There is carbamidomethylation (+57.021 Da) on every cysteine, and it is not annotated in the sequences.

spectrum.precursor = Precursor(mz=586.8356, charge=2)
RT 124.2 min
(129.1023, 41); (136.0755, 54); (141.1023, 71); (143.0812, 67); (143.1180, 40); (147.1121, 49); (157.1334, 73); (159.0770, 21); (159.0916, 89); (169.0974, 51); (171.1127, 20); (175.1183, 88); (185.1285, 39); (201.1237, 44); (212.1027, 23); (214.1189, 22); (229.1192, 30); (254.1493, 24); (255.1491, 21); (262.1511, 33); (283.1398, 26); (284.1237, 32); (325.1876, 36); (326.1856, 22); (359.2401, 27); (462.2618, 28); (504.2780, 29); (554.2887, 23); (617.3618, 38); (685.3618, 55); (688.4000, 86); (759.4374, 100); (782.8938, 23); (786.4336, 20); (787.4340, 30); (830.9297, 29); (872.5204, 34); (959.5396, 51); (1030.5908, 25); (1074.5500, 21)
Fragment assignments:
- y1 +R, 175.1183
- y2 +S, 262.1511
- y4 +LE, 504.2780
- y5 +I, 617.3618
- y6 +A, 688.4000
- y7 +A, 759.4374
- y8 +L, 872.5204
- y10 +AS, 1030.5908
- b2 +AA, 143.0812
- b3 +A, 214.1189
- b4-H2O, 283.1398
Suggested sequence: AAASLAAILESR
Confidence: secure, 99%
PTMs: none
Formula: C50H89N15O17
Monoisotopic mass: 1171.6561 Da
Bond coverage: 9 of 11
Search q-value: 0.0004
From protein: CTP synthase (pyrG, Q1LPI8)
Precursor neutral mass: 1171.657 Da
Specificity: one end was not made by the enzyme
Residues the ladder does not order: L9-E10

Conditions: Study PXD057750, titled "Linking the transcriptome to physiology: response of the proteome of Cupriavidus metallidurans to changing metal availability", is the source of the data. The material is from Cupriavidus metallidurans CH34. Ultrasonication, ultracentrifugation into soluble and membrane fractions, SP3 digestion with trypsin/Lys-C, C18 cleanup; 180 min nanoLC gradient, Orbitrap Exploris 480 with FAIMS, label-free. The sample: medium: Tris-buffered mineral salt medium with sodium gluconate. Proteins were cut into peptides with trypsin. Acquisition details: instrument Orbitrap Exploris 480, fragmentation HCD.